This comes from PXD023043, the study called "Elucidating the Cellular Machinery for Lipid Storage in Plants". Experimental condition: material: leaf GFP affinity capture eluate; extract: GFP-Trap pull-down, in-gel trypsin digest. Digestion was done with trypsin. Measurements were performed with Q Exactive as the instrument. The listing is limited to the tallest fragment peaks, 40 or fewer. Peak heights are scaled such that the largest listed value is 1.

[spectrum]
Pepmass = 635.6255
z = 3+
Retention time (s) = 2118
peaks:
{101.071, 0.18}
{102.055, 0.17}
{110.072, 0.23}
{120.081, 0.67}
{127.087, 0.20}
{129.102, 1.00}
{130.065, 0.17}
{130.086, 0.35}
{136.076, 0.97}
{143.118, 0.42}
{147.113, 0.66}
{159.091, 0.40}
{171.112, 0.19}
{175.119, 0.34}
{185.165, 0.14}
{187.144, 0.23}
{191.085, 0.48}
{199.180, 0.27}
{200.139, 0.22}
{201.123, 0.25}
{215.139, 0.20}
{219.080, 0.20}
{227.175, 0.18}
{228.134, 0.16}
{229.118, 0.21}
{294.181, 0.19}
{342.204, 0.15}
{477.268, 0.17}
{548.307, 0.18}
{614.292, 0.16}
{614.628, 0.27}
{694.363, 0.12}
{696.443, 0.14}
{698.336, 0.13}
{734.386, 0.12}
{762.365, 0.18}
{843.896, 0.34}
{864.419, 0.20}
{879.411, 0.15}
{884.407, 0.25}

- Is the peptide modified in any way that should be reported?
  Yes, it bears oxidation on M1.

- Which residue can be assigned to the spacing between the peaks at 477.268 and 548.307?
  Difference 71.039, in line with alanine (A) (residue mass 71.037).

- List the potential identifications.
  M(+15.99)AYQDRFENWASSGVK
Confidence in the match: 99%

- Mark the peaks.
  101.071	immonium Q
102.055	immonium E
120.081	immonium F
129.102	y1-18
130.086	y1-17
136.076	immonium Y
147.113	y1
159.091	immonium W
191.085	a2
219.080	b2
477.268	y5
548.307	y6
614.292	precursor-64^3
614.628	precursor-64^3+i
698.336	y12^2
734.386	y7
762.365	y13^2
843.896	y14^2
879.411	y15^2

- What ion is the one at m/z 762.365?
  The peak at m/z 762.365 belongs to y13^2, i.e. the last 13 residues (QDRFENWASSGVK), charge 2+.

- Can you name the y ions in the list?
  y1, y5, y6, y7, y12, y13, y14 and y15.

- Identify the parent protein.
  Fruit protein pKIWI502 (LOC104229399, A0A1U7WSR1, Nicotiana sylvestris), residues 225 to 240 (other genes whose proteins hold it: 2).